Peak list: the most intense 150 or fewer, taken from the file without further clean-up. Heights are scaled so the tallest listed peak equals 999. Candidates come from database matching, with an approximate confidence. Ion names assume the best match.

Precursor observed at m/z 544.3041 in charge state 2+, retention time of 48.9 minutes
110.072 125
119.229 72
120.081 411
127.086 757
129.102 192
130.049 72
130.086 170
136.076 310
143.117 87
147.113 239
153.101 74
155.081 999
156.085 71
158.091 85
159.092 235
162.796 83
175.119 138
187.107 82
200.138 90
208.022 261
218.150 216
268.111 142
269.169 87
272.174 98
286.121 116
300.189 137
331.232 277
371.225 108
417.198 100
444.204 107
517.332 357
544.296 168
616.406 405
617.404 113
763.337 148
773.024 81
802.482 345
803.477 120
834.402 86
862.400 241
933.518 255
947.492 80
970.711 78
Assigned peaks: 147.11 = y1+ +K, 218.15 = y2+ +A, 331.23 = y3+ +L, 517.33 = y5+ +SV, 616.41 = y6+ +V, 802.48 = y7+ +W, 933.52 = y8+ +M, 155.08 = b2+ +GP, 286.12 = b3+ +M, 129.10 = y1-H2O+, 130.09 = y1-NH3+, 200.14 = y2-H2O+, 300.19 = y6-NH3++, 268.11 = b3-H2O+, 127.09 = a2+, 187.11 = VS internal, 417.20 = MWV internal, 159.09 = imm(W), 156.09 = b2+ isotope, 617.40 = y6+ isotope
Putative IDs:
#1 GPMWVSVLAK	secure
Mods: none
Theoretical neutral mass: 1086.5896 Da
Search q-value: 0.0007
Neutral mass: 1086.594 Da
Residues the ladder does not order: G1-P2, S6-V7

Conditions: Protein digestion was performed with trypsin. The spectra come from Q Exactive, and fragmentation was by HCD.